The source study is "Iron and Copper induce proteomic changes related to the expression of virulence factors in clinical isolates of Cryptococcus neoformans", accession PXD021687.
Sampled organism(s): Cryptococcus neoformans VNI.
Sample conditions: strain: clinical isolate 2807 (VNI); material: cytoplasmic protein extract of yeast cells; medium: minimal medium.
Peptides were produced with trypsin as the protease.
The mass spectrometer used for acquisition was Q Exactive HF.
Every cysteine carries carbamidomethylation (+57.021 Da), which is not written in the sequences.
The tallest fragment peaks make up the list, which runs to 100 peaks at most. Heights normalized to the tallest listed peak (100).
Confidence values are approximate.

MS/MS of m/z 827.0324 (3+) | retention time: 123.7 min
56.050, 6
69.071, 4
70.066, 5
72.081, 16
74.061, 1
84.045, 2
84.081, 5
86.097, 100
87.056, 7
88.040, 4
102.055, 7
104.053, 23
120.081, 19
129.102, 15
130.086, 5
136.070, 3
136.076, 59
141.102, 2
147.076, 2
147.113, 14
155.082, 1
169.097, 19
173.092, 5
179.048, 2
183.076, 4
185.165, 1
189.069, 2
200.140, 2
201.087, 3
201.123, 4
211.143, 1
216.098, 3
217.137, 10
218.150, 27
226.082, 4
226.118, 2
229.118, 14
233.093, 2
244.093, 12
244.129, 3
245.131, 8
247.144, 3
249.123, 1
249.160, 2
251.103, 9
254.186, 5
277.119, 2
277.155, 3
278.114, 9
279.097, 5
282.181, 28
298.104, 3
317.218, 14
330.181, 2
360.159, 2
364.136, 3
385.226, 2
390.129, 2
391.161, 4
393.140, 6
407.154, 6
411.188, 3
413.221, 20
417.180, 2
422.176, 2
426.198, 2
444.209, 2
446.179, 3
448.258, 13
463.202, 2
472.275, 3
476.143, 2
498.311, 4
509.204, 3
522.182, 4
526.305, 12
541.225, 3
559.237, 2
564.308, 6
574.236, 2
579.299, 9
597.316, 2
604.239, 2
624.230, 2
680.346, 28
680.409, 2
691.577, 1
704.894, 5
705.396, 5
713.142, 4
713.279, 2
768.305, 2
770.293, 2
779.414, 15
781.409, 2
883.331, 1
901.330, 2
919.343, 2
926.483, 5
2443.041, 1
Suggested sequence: EADKDGDGMIDYNEFVTMMVAK - almost certain
Elemental formula: C105H163N25O38S3
Calculated monoisotopic mass: 2478.0753 Da
Mass error: +0.0 ppm
Explained intensity: 75%
Backbone bonds with an ion: 13 of 21
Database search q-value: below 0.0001
From protein: Calmodulin (CNAG_01557, J9VTH9)
Taxon: Cryptococcus neoformans
Neutral mass: 2478.075 Da
Explained peaks: 72.081 -> immonium V; 74.061 -> y1 2+; 84.045 -> immonium E-H2O; 84.081 -> immonium K-NH3; 86.097 -> immonium L/I; 87.056 -> immonium N; 88.040 -> immonium D; 102.055 -> a1; 104.053 -> immonium M; 120.081 -> immonium F; 129.102 -> y1-H2O; 130.086 -> y1-NH3; 136.076 -> immonium Y; 147.113 -> y1; 173.092 -> a2; 183.076 -> b2-H2O; 189.069 -> int. GM; 200.140 -> y2-H2O; 201.087 -> b2; 201.123 -> y2-NH3; 216.098 -> int. NE-CO; 217.137 -> int. MI-CO; 218.150 -> y2; 226.082 -> int. NE-H2O; 229.118 -> int. ID; 244.093 -> int. NE; 244.129 -> int. DK; 245.131 -> int. MI; 247.144 -> int. FV; 249.123 -> int. EF-CO; 251.103 -> int. DY-CO; 277.119 -> int. EF; 278.114 -> int. YN; 279.097 -> int. DY; 298.104 -> b3-H2O; 317.218 -> y3; 360.159 -> int. MID; 364.136 -> int. TMM; 391.161 -> int. NEF; 393.140 -> int. DYN; 407.154 -> int. YNE; 417.180 -> int. DGMI; 426.198 -> b4-H2O; 444.209 -> b4; 448.258 -> y4; 463.202 -> int. VTMM; 522.182 -> int. DYNE; 541.225 -> b5-H2O; 559.237 -> b5; 574.236 -> b11 2+; 579.299 -> y5; 680.346 -> y6; 713.279 -> b7-H2O; 768.305 -> b14-H2O 2+; 770.293 -> b8-H2O; 779.414 -> y7; 901.330 -> b9-H2O; 919.343 -> b9; 926.483 -> y8